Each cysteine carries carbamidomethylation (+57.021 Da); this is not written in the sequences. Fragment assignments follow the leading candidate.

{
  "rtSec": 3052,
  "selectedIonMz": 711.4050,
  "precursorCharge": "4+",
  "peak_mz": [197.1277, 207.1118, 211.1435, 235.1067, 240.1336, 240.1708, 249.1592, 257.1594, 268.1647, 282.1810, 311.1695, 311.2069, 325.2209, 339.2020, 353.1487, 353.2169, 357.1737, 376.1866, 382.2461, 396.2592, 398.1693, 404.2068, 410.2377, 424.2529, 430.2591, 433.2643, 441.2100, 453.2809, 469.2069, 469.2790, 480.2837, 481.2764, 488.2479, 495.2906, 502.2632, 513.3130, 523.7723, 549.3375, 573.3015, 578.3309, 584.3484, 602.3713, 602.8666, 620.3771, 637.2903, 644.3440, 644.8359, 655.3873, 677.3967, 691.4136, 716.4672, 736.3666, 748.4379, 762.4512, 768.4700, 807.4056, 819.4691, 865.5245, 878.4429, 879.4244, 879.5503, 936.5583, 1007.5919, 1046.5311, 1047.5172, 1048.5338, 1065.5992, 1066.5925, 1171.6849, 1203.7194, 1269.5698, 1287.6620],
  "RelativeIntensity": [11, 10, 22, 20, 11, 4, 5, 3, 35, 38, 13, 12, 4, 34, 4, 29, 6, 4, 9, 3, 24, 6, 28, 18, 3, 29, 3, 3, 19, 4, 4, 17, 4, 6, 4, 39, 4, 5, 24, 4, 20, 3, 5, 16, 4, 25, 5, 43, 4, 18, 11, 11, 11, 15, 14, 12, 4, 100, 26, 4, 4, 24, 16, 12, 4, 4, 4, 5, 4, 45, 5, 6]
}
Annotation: 197.1277 [int(PV)], 207.1118 [a2], 211.1435 [int(PL)], 235.1067 [b2], 240.1336 [int(APA)], 257.1594 [y5++], 268.1647 [int(PAV)], 282.1810 [int(APL)], 311.1695 [int(AAPA)], 339.2020 [int(APAV)], 353.2169 [int(AAPL)], 398.1693 [b3], 410.2377 [int(PAVAA)], 433.2643 [y9++], 441.2100 [a4], 469.2069 [b4], 513.3130 [y5], 549.3375 [int(PLAAPV)], 584.3484 [y6], 637.2903 [b6], 655.3873 [y7], 736.3666 [b7], 768.4700 [y8], 807.4056 [b8], 865.5245 [y9], 878.4429 [b9], 936.5583 [y10], 1007.5919 [y11], 1046.5311 [b11], 1203.7194 [y13], 1287.6620 [b14]
First choice: YAYAPAVAAPAVAAPLAAPVAAPLAAPVAAR
ID confidence: 0.99
Competing matches: none found
Modifications: none
Precursor error: +0.1 ppm
Explained intensity: 70%
Protein match: Neuropeptide (NEZAVI_LOCUS7445, A0A9P0MKU7)
Protein's organism: Nezara viridula
Residues whose order the peaks leave open: Y1-A2, P5-A6, P10-A11, V12-A14, P15-A18, P19-V20, P27-R31

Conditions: Sample from Nezara viridula. Digestion of the proteins employed trypsin. Instrument used: Q Exactive Plus.